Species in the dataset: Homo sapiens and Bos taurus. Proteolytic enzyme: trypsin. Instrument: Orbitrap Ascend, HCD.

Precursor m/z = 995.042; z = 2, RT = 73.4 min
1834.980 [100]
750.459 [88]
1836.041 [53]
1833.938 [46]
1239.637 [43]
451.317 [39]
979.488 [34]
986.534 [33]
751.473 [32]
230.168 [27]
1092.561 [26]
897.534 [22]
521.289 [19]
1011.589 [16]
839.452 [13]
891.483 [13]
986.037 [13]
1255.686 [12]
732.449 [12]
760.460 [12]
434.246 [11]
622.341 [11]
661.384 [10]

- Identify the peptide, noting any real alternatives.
  (+304.21)-TDTLEDLFPTTK(+304.21)
Chance of being right: 0.99

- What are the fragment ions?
  451.317	y1
750.459	y4
897.534	y5
521.289	b2
622.341	b3
979.488	b6
1092.561	b7
1239.637	b8
732.449	y4-H2O
986.037	precursor-H2O 2+
986.534	precursor-NH3 2+

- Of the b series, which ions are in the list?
  b2, b3, b6, b7 and b8.

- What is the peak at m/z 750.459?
  m/z 750.459 represents y4, namely the last 4 residues (PTTK), charge 1+.